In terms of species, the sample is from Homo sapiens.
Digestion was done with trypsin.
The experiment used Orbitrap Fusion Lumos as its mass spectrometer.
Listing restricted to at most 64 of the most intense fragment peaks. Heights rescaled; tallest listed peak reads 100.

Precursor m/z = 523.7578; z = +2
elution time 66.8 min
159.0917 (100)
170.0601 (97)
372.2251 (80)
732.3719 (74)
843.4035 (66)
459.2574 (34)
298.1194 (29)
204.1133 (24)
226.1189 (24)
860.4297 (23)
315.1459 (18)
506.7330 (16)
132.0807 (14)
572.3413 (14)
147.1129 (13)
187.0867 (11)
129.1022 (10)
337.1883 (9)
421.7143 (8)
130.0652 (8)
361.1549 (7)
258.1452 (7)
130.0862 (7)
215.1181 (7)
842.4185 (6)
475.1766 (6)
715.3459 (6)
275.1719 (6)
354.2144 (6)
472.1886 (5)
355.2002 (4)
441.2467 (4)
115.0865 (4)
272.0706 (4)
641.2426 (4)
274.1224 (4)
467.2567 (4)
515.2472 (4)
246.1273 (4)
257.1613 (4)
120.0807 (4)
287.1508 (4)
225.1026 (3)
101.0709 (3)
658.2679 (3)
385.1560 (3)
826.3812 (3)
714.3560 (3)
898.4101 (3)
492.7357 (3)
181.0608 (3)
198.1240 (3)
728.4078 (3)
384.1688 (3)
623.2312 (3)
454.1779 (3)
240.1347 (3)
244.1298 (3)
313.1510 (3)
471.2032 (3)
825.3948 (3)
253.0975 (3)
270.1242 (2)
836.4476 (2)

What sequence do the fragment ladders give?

The precursor m/z of 523.7578 at charge 2+ translates to a neutral mass of 1045.501 Da.

y series, C-terminal residue first, counted from water plus a proton (19.018):
y1 147.1129: +128.0951 = K
y2 275.1719: +128.0590 = Q
y3 372.2251: +97.0532 = P
y4 459.2574: +87.0323 = S
y5 572.3413: +113.0839 = L/I
y6 732.3719: +160.0306 = C(+57.02)
y7 860.4297: +128.0578 = Q
Last y ion to MH+: 186.08 = W

The b-ion series, read from the N-terminus, with a start of 1.007 (one proton):
b2 315.1459: +314.1386 = a gap consistent with Q + W
b3 475.1766: +160.0307 = C(+57.02)

The spectrum matches WQC(+57.02)LSPQK, whose calculated mass is 1045.502 Da. Telling L from I takes more than these masses.

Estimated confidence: 99%
Peak assignments:
159.0917	imm(W)
372.2251	y3
732.3719	y6
843.4035	y7-NH3
459.2574	y4
298.1194	b2-NH3
226.1189	int(PQ)
860.4297	y7
315.1459	b2
572.3413	y5
147.1129	y1
129.1022	y1-H2O
421.7143	y7-H2O 2+
361.1549	int(C(+57.02)LS)
258.1452	y2-NH3
130.0862	y1-NH3
842.4185	y7-H2O
475.1766	b3
715.3459	y6-NH3
275.1719	y2
354.2144	y3-H2O
355.2002	y3-NH3
441.2467	y4-H2O
274.1224	int(C(+57.02)L)
515.2472	parent-NH3 2+
246.1273	int(C(+57.02)L-CO)
257.1613	y2-H2O
287.1508	a2
101.0709	imm(Q)
658.2679	b5-NH3
714.3560	y6-H2O
198.1240	int(PQ-CO)
313.1510	int(SPQ)